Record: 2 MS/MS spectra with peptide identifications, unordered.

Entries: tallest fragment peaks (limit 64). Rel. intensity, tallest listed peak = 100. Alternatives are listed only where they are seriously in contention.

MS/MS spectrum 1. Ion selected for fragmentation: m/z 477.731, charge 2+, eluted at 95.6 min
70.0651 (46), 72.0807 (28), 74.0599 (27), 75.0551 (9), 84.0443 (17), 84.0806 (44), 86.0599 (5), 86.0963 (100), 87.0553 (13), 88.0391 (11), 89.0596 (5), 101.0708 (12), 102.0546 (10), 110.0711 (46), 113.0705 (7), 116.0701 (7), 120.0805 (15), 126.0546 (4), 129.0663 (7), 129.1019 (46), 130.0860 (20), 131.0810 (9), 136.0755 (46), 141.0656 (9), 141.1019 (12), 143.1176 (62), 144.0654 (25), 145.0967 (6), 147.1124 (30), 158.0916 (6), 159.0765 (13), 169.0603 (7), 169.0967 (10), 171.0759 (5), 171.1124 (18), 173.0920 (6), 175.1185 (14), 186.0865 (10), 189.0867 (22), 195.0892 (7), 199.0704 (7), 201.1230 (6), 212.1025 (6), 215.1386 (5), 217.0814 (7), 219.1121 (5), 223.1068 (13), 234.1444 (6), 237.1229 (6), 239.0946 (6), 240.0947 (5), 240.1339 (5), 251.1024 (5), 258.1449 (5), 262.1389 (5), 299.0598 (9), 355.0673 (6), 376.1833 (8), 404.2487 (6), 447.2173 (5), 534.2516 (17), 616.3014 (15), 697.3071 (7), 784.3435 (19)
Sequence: GLSYSAGGDK, probability 0.99
Elemental formula: C40H63N11O16; Calculated monoisotopic mass: 953.4454 Da; Organism: Mus musculus
Explained peaks: 84.08: Imm-K-NH3, 86.10: Imm-L/I, 88.04: Imm-D, 129.10: y1-H2O, 130.09: y1-NH3, 136.08: Imm-Y, 143.12: a2, 147.11: y1, 171.11: b2, 186.09: internal-AGG, 240.13: b3-H2O, 258.14: b3, 262.14: y2, 376.18: y4, 447.22: y5, 534.25: y6, 697.31: y7, 784.34: y8

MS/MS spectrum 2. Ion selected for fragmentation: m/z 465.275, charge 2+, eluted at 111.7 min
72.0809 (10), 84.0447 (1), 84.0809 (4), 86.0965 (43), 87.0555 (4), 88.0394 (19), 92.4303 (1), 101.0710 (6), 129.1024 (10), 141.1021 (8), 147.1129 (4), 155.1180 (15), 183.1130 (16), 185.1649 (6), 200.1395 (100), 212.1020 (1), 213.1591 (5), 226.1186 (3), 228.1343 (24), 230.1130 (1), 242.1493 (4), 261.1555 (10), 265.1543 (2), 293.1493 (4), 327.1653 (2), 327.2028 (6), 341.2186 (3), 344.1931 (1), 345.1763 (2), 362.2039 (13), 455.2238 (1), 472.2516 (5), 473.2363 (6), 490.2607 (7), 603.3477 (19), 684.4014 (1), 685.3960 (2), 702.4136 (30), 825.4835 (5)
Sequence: NIVLQTNK, probability 0.95
Elemental formula: C40H72N12O13; Calculated monoisotopic mass: 928.5342 Da; Organism: Mus musculus
Explained peaks: 72.08: Imm-V, 84.04: Imm-Q-NH3, 84.08: Imm-K-NH3, 86.10: Imm-L/I, 87.06: a1, 101.07: Imm-Q, 129.10: y1-H2O, 147.11: y1, 185.16: internal-IV-CO, 200.14: a2, 212.10: internal-QT-H2O, 213.16: internal-IV, 228.13: b2, 230.11: internal-QT, 242.15: internal-LQ, 261.16: y2, 327.20: b3, 341.22: internal-VLQ, 344.19: y3-H2O, 345.18: y3-NH3, 362.20: y3, 472.25: y4-H2O, 473.24: y4-NH3, 490.26: y4, 603.35: y5, 684.40: y6-H2O, 702.41: y6

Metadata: Organism: Mus musculus. The study examines diurnal variation of the mouse fecal metaproteome. Feces were collected at several time points of the day (T1–T3) on several days (D1–D3), apparently from several mice, and analysed by shotgun proteomics. Sample details: material: feces. Digestion protease: trypsin. The measurements were made on Q Exactive.